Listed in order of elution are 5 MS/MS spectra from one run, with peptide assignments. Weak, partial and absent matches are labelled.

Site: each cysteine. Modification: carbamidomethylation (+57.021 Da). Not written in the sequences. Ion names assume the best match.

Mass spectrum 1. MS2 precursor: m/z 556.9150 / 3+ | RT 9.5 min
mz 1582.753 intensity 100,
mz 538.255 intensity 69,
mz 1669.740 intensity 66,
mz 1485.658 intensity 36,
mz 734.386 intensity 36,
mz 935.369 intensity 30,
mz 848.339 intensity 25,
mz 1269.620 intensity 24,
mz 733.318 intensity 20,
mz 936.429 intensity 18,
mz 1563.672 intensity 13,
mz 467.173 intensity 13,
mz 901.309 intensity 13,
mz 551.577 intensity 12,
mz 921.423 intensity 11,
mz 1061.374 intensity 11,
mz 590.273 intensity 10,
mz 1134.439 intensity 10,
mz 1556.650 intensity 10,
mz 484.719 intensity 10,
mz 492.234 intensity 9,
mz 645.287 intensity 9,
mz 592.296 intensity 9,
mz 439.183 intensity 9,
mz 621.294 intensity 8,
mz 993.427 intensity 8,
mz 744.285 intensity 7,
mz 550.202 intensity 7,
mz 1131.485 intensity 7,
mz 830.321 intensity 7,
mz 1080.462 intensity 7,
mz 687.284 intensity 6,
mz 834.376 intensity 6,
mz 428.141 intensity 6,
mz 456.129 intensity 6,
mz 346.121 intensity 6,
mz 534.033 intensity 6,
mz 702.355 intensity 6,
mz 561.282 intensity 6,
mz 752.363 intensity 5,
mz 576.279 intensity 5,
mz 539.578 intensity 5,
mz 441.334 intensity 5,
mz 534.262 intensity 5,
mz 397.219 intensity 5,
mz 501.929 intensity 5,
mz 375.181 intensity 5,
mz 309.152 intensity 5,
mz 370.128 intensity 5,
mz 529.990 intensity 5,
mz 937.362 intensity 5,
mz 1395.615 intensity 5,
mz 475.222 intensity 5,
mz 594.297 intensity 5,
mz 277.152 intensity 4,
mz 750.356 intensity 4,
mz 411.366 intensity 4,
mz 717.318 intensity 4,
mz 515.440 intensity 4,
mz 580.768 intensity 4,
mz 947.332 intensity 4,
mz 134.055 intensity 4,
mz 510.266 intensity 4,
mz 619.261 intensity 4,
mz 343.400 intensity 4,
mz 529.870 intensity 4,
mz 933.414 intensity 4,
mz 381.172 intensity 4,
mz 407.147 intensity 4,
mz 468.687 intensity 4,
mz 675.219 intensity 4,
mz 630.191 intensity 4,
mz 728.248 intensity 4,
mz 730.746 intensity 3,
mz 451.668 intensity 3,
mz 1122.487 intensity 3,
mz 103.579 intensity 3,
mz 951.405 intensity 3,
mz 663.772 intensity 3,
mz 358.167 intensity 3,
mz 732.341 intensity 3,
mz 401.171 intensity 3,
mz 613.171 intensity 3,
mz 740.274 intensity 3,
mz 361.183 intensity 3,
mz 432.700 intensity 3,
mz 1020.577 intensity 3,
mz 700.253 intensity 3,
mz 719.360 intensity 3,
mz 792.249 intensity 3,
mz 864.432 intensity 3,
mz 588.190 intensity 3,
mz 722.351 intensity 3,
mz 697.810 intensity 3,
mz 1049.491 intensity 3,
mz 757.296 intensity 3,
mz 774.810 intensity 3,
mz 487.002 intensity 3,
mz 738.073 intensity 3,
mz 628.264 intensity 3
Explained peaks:
- y5, 619.26
- y6 +N, 733.32
- y7 +D, 848.34
- y8 +S, 935.37
- y10 +PV, 1131.49
- b5, 538.26
- b7 +PV, 734.39
- b9 +SD, 936.43
- b11²⁺ +NE, 590.27
- y3-NH3, 358.17
- y7-H2O, 830.32
- b6-H2O²⁺, 309.15
- a5, 510.27
Shortlist:
1) VHSDVPVSDNEDNNK - uncertain

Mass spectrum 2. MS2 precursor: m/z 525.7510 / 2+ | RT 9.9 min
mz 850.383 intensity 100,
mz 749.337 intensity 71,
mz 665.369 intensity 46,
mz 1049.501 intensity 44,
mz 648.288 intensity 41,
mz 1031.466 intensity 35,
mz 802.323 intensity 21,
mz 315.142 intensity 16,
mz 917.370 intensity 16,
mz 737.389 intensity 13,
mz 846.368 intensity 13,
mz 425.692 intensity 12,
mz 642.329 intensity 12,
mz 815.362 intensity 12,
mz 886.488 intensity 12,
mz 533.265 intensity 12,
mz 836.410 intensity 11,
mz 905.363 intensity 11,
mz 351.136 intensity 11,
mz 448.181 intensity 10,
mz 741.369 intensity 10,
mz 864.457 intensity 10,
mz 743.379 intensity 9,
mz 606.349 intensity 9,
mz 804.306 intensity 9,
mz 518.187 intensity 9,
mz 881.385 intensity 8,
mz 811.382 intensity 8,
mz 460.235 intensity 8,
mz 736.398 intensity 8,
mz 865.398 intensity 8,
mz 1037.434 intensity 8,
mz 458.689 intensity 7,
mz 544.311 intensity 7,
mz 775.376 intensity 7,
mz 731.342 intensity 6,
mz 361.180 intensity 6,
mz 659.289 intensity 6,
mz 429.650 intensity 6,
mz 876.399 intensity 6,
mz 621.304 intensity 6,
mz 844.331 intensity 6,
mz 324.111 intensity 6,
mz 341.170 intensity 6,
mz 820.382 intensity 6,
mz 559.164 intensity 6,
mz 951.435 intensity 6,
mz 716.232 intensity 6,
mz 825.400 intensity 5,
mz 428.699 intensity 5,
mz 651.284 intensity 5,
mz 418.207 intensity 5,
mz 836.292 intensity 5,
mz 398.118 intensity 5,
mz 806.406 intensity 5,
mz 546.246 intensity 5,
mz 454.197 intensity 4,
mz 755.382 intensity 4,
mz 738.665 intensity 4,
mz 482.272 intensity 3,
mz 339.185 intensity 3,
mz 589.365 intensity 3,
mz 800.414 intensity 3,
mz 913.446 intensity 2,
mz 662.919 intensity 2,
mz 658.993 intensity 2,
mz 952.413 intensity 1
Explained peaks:
- y3 +ADR, 361.18
- y5 +TA, 533.27
- y6 +D, 648.29
- y7 +T, 749.34
- y8 +T, 850.38
- y8²⁺, 425.69
- b9, 876.40
Shortlist:
1) SLTTDTAADR - secure
Formula: C41H71N13O19
Error: -10.9 ppm
Share of listed intensity explained: 31%
Cleavages seen: 6 of 9
Protein match: Phosphatidylserine decarboxylase proenzyme 1, mitochondrial (PSD1, A0A9W4UL96)
Position in protein: 431-440
Protein's organism: Periconia digitata

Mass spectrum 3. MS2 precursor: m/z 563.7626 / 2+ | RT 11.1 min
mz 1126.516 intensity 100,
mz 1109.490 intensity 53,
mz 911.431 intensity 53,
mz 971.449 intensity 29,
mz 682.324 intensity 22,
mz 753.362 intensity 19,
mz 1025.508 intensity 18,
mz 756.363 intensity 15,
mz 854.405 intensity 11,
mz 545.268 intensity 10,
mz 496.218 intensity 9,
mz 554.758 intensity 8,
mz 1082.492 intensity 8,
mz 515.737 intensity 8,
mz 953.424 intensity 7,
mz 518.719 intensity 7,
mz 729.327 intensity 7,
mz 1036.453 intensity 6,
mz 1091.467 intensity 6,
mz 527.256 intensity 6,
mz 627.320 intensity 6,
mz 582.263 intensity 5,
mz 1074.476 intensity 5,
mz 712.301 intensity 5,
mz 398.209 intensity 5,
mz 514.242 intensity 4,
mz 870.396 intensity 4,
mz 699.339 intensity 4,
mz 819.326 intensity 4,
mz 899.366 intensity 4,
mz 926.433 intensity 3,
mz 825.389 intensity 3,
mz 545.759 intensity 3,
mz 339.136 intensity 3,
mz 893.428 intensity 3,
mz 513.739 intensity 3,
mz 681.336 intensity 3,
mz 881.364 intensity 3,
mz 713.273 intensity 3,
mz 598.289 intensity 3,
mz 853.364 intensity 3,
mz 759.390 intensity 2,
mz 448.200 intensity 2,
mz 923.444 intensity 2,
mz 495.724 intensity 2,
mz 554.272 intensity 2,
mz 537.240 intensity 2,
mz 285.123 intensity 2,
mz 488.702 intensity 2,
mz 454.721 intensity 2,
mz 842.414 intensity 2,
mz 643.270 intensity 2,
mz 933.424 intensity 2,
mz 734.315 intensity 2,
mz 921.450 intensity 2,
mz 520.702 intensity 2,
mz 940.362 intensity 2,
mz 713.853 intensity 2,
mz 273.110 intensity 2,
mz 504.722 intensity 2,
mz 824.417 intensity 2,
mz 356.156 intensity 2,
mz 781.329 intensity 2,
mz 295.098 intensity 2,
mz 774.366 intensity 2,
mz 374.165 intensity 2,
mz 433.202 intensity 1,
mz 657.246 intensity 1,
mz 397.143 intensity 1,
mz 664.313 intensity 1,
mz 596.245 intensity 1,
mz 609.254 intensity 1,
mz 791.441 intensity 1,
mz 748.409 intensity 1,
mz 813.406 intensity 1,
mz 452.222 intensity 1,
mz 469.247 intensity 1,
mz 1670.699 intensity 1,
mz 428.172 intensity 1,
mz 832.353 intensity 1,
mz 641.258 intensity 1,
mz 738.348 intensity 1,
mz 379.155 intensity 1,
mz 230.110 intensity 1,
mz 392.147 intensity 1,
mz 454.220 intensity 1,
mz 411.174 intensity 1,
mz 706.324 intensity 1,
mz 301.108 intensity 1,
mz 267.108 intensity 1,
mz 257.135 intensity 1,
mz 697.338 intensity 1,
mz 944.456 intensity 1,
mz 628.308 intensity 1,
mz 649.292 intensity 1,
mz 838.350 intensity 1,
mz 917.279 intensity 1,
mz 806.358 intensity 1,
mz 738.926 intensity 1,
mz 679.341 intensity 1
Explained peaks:
- y2 +EH, 285.12
- y3 +L, 398.21
- y4 +F, 545.27
- y5 +H, 682.32
- y6 +A, 753.36
- y7 +T, 854.41
- y8 +G, 911.43
- b4, 374.17
- b6 +AH, 582.26
- b7 +F, 729.33
- b8 +L, 842.41
- b9 +E, 971.45
- y2-H2O, 267.11
- y4-H2O, 527.26
- y5-H2O, 664.31
- y8-H2O, 893.43
- y9-NH3²⁺, 504.72
- b4-H2O, 356.16
- b5-NH3, 428.17
- b7-NH3, 712.30
- b8-H2O, 824.42
- b8-NH3, 825.39
- b9-H2O, 953.42
- prec-H2O²⁺, 554.76
- prec, 1126.52
- int. GTA, 230.11
Shortlist:
1) TNGTAHFLEH - secure
Formula: C49H71N15O16
Error: -8.6 ppm
Share of listed intensity explained: 54%
Cleavages seen: 8 of 9
Protein match: mitochondrial processing peptidase (PDIGIT_LOCUS12868, A0A9W4UPE9)
Position in protein: 84-93
Protein's organism: Periconia digitata

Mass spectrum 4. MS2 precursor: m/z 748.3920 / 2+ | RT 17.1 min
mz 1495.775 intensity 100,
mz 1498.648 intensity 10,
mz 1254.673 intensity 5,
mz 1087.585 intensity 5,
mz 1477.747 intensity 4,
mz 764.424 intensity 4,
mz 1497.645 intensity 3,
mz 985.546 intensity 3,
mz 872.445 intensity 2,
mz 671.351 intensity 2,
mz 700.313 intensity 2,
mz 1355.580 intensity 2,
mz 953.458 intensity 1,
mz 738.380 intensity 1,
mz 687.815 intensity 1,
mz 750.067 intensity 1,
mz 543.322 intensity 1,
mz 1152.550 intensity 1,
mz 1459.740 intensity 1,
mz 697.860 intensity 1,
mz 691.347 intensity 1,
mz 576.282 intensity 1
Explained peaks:
- y5, 543.32
- y8 +NSQ, 872.45
- y9 +L, 985.55
- y12 +PAT, 1254.67
- y13²⁺ +S, 671.35
- b8, 738.38
- b10 +SQ, 953.46
- y14-NH3²⁺, 691.35
- prec, 1495.78
Shortlist:
1) PGSPATLNSQPGLTR - probable
Formula: C63H106N20O22
Error: -6.4 ppm
Share of listed intensity explained: 76%
Cleavages seen: 6 of 14
Protein match: Uncharacterized protein (PDIGIT_LOCUS13406, A0A9W4UQ28)
Position in protein: 123-137
Protein's organism: Periconia digitata

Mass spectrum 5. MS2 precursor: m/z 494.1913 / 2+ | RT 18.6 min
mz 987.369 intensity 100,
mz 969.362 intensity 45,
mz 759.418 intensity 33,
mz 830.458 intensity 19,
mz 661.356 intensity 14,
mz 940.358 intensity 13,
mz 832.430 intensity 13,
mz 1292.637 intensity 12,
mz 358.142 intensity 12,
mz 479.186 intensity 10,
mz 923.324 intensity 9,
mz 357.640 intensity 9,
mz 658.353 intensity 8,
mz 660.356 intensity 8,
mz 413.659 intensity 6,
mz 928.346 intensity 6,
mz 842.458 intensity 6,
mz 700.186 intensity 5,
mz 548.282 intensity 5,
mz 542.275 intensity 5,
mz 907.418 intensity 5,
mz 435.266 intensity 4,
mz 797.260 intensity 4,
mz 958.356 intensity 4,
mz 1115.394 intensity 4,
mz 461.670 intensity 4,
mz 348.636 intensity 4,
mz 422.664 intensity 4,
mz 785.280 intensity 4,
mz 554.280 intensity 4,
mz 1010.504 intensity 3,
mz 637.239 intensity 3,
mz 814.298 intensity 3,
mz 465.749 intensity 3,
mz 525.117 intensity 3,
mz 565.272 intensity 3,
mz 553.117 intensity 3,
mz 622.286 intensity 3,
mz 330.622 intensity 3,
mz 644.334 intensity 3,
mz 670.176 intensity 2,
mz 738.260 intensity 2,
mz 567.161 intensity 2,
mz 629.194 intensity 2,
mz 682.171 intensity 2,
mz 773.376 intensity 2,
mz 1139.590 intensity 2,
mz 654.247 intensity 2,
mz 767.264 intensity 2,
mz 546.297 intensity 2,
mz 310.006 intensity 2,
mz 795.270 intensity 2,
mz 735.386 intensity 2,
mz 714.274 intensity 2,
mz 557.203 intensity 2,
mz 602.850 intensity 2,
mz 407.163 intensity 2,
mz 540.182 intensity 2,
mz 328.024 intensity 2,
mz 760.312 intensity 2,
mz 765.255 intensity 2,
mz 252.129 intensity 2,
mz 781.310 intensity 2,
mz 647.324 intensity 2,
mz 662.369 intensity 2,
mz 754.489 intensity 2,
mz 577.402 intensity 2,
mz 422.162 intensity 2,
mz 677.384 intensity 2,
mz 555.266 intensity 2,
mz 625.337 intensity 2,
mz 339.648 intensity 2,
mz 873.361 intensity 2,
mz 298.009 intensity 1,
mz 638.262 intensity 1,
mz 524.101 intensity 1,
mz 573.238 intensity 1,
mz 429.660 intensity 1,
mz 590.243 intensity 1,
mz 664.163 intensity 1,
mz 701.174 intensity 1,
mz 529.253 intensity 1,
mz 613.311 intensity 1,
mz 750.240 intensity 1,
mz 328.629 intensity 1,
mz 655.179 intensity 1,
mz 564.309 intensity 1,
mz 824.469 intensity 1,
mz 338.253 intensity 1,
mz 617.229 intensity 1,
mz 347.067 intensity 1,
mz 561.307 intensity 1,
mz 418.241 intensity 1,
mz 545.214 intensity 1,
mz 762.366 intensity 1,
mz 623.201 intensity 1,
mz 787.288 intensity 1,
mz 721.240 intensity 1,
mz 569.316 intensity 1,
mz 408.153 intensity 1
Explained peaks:
- y3 +FLR, 435.27
- y4 +E, 564.31
- y5 +P, 661.36
- y6²⁺ +E(fe), 422.16
- b5, 553.12
- b6 +F, 700.19
- y3-NH3, 418.24
- y4-H2O, 546.30
- y5-NH3, 644.33
- y6-NH3²⁺, 413.66
- b6-H2O, 682.17
- prec, 987.37
Shortlist:
1) GSEPEFLR + an iron(III) ion in place of three protons (+52.911 Da) (site open) - uncertain

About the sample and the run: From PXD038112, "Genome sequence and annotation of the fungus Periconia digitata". Species: Periconia digitata. Sample conditions: strain: Y3 (CNCM I-4278); material: mycelium. The enzyme used for digestion was trypsin. Data were collected on timsTOF Pro.